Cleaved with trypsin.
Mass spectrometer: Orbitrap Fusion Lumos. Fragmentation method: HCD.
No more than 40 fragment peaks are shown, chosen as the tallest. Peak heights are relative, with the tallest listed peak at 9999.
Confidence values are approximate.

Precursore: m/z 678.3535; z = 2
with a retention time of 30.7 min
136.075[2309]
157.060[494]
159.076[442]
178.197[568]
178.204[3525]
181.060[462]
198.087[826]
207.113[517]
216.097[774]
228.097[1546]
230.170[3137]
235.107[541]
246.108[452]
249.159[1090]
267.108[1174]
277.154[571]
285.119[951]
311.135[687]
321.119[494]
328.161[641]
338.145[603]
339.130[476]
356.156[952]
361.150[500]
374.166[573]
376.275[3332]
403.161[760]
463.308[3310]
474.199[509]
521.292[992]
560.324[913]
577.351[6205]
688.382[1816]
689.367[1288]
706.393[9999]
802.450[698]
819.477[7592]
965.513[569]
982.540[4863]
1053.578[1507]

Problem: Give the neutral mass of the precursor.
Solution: In daltons, 1354.692, from (m/z − 1.00728) × 2.

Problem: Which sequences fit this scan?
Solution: GASSAYLENSK(tmt)
Conf.: 99%

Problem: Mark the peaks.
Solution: 136.075 = imm(Y); 159.076 = internal AS; 198.087 = b3-H2O; 207.113 = internal AY-CO; 216.097 = b3; 228.097 = internal ASS-H2O; 230.170 = whole tag; 235.107 = internal AY; 246.108 = internal ASS; 249.159 = internal YL-CO; 277.154 = internal YL; 285.119 = b4-H2O; 356.156 = b5-H2O; 374.166 = b5; 376.275 = y1; 463.308 = y2; 560.324 = y3-NH3; 577.351 = y3; 688.382 = y4-H2O; 689.367 = y4-NH3; 706.393 = y4; 802.450 = y5-NH3; 819.477 = y5; 965.513 = y6-NH3; 982.540 = y6; 1053.578 = y7

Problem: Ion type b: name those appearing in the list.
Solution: b3 and b5.